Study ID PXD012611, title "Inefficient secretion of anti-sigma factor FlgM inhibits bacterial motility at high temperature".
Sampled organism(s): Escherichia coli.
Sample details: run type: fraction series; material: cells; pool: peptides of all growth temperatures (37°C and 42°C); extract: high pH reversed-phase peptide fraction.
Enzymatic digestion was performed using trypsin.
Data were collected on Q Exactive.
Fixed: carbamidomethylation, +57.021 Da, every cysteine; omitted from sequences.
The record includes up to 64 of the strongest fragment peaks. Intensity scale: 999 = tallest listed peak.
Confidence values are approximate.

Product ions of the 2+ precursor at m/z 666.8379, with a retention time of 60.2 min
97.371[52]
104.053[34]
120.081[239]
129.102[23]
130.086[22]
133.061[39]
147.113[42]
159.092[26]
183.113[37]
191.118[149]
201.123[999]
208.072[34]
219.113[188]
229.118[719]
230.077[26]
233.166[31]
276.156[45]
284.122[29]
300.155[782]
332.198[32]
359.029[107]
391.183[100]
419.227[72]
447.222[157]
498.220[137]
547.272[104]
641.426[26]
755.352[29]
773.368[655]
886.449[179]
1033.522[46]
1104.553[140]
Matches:
1) DIAFLPEGVDEK | 0.99
Modifications: none
Chemical formula: C60H93N13O21
Monoisotopic mass: 1331.6609 Da
Precursor mass error: +0.3 ppm
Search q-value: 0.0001
Measured neutral mass: 1331.661 Da
Order not shown by the fragments: D1-I2, P6-E7, G8-V9
Peak labels: [(147.11, "y1"), (276.16, "y2"), (391.18, "y3"), (547.27, "y5"), (773.37, "y7"), (886.45, "y8"), (1033.52, "y9"), (1104.55, "y10"), (229.12, "b2"), (300.16, "b3"), (447.22, "b4"), (129.10, "y1-H2O"), (130.09, "y1-NH3"), (755.35, "y7-H2O"), (201.12, "a2"), (419.23, "a4"), (191.12, "int. AF-CO"), (219.11, "int. AF"), (284.12, "int. PEG"), (332.20, "int. IAF"), (498.22, "int. PEGVD"), (120.08, "F immonium")]